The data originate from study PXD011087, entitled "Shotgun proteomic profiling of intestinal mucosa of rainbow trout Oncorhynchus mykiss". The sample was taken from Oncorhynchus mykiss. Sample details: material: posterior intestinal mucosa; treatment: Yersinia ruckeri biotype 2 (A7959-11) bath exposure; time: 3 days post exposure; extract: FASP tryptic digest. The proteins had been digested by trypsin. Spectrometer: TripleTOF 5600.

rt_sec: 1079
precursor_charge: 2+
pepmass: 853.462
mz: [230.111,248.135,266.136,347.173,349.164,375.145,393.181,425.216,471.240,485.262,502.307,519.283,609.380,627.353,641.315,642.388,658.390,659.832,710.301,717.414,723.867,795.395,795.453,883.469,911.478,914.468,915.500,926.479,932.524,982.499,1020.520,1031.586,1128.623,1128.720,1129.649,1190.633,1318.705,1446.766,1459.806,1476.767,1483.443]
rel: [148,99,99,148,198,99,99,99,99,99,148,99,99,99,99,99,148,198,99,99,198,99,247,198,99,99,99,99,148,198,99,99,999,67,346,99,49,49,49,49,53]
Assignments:
- 502.307: y4
- 658.390: y6 +GV
- 795.453: y7 +H
- 932.524: y8 +H
- 1031.586: y9 +V
- 1128.623: y10 +P
- 230.111: b3 +GAT
- 393.181: b4 +Y
- 911.478: b9
- 659.832: b13^2
- 723.867: b14^2 +Q
- 915.500: y8-NH3
- 1459.806: y13-NH3
Top candidate: GATYGKPVHHGVNQIK (confidence 99%)
Modified residues: none
Molecular formula: C76H120N24O21
Matched intensity: 46%
Order not fixed by the main ion series: G1-T3, G5-K6, G11-V12, I15-K16